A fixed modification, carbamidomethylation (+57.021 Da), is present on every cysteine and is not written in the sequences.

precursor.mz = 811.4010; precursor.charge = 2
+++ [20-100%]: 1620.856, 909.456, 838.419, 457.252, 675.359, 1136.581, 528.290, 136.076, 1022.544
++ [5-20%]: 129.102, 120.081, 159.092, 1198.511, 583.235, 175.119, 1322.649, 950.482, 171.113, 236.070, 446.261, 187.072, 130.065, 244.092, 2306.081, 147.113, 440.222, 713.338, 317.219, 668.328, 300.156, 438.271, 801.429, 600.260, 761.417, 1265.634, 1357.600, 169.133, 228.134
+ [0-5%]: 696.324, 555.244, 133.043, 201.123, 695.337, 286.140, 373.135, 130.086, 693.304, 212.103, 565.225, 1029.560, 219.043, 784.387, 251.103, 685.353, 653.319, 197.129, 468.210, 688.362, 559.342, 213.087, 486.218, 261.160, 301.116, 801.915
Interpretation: LGEGENLAYFAPANR
Est. probability: 99%
Monoisotopic mass: 1620.7896 Da
Intensity explained: 62%
Bonds covered: 11 of 14
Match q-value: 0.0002
Protein: SCP domain-containing protein (NEMVEDRAFT_v1g79411, A7RF72)
Location: 56-70
Taxon: Nematostella vectensis
Peak annotations:
* 909.456 = y8
* 838.419 = y7
* 457.252 = y4
* 675.359 = y6
* 1136.581 = y10
* 528.290 = y5
* 136.076 = Y immonium
* 1022.544 = y9
* 120.081 = F immonium
* 583.235 = b6-NH3
* 175.119 = y1
* 1322.649 = y12
* 171.113 = b2
* 187.072 = int(GE)
* 244.092 = int(EN)
* 440.222 = y4-NH3
* 713.338 = b7
* 300.156 = b3
* 600.260 = b6
* 1265.634 = y11
* 228.134 = int(NL)
* 696.324 = b7-NH3
* 695.337 = b7-H2O
* 373.135 = int(GEGE)
* 784.387 = b8
* 685.353 = a7
* 653.319 = y12-NH3 2+
* 468.210 = b5-H2O
* 486.218 = b5
* 301.116 = int(GEN)

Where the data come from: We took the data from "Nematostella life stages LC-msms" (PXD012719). Source organism: Nematostella vectensis. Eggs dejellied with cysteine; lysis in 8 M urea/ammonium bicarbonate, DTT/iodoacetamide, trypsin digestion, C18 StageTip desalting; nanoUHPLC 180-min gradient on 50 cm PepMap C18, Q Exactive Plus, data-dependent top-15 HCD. Digested with trypsin. The peak lists were processed by MaxQuant, which moves fragments of known charge to their 1+ m/z.